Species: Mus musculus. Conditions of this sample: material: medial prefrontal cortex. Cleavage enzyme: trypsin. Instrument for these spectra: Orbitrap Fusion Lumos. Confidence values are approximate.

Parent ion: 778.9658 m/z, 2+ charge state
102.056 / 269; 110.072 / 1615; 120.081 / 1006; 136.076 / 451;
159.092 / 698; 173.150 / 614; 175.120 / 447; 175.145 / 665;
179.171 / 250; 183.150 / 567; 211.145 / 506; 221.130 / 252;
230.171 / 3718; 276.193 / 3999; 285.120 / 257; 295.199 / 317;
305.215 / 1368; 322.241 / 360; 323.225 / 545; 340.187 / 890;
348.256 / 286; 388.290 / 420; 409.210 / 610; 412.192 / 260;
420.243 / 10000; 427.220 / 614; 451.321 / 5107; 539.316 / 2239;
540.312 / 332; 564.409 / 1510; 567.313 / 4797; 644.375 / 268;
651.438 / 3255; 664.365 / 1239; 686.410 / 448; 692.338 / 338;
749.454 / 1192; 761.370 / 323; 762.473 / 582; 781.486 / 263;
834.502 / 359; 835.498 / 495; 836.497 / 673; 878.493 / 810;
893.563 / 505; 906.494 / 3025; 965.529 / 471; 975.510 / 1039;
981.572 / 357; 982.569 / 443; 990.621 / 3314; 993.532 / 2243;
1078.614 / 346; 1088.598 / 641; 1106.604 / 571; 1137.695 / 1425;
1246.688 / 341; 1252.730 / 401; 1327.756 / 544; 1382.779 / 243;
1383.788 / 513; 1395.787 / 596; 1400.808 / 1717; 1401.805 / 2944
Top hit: [TMTpro]-DFPLESIK[TMTpro], almost certain
Precursor mass error: +4.1 ppm; Intensity explained: 63%; Cleavages seen: 6 of 7; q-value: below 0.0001; Protein: Pinin (Pnn, O35691); Organism: Mus musculus; Measured neutral mass: 1555.917 Da; Residues whose order the peaks leave open: L4-E5
Peak identities:
451.32,y1
564.41,y2
651.44,y3
893.56,y5
990.62,y6
1137.70,y7
420.24,b1
567.31,b2
664.37,b3
906.49,b5
993.53,b6
1106.60,b7
762.47,y4-H2O
975.51,b6-H2O
1088.60,b7-H2O
539.32,a2
878.49,a5
965.53,a6
1078.61,a7
183.15,int(PL-CO)
211.15,int(PL)
340.19,int(PLE)
427.22,int(PLES)
102.06,imm(E)
120.08,imm(F)
305.22,intact tag